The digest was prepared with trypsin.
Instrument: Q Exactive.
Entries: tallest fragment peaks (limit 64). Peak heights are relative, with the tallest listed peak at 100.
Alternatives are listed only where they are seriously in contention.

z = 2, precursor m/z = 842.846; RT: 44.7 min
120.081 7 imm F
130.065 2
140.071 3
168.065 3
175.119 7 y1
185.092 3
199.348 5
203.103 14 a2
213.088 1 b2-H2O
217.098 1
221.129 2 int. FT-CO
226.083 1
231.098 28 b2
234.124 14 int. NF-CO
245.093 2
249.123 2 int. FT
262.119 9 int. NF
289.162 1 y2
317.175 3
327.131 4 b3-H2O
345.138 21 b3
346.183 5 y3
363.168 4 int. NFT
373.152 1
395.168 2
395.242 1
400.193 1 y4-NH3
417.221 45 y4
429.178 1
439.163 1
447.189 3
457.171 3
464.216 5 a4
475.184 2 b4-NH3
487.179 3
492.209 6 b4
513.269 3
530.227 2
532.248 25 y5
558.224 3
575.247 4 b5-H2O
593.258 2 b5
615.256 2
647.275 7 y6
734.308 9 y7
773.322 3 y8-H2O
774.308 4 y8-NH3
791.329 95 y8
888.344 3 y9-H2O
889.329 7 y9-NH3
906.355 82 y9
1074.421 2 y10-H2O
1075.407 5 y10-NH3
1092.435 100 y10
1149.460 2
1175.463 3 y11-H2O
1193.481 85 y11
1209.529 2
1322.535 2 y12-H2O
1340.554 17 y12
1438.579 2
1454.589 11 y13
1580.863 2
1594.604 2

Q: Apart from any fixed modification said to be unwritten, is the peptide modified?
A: No modification to report.

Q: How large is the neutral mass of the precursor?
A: That works out to 1683.677 Da: (m/z − 1.00728) × 2.

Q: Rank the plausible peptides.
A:
  TENFTWDGSDDAGNR	high

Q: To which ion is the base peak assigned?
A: Ion y10 is the peak at m/z 1092.435: the last 10 residues (WDGSDDAGNR), charge 1+.

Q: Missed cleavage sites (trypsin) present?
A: None.